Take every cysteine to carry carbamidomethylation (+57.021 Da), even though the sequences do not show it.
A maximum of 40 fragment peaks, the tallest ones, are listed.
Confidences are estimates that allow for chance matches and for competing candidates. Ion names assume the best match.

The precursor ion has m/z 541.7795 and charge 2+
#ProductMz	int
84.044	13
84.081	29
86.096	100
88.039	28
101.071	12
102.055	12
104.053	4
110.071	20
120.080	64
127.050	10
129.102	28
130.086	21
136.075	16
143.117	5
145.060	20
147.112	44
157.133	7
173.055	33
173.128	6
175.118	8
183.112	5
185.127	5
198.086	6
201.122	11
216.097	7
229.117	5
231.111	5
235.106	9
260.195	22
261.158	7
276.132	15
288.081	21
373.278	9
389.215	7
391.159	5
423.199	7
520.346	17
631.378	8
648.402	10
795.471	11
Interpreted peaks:
84.044,imm(Q-NH3)
84.081,imm(K-NH3)
86.096,imm(L/I)
88.039,a1
101.071,imm(Q)
120.080,imm(F)
129.102,y1-H2O
130.086,y1-NH3
145.060,a2
147.112,y1
173.055,b2
260.195,y2
261.158,internal FL
276.132,internal FQ
288.081,b3
373.278,y3
389.215,internal QFL
391.159,internal DFQ
423.199,internal FQF
520.346,y4
631.378,y5-NH3
648.402,y5
795.471,y6
Suggested sequence: DGDFQFLLK (confident)
Modified residues: none
Formula: C51H75N11O15
Bonds covered: 7 of 8
Taxon: Sparus aurata
Observed mass: 1081.544 Da

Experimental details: The analysed material came from Sparus aurata. Proteins were proteolysed with trypsin. Run on Q Exactive.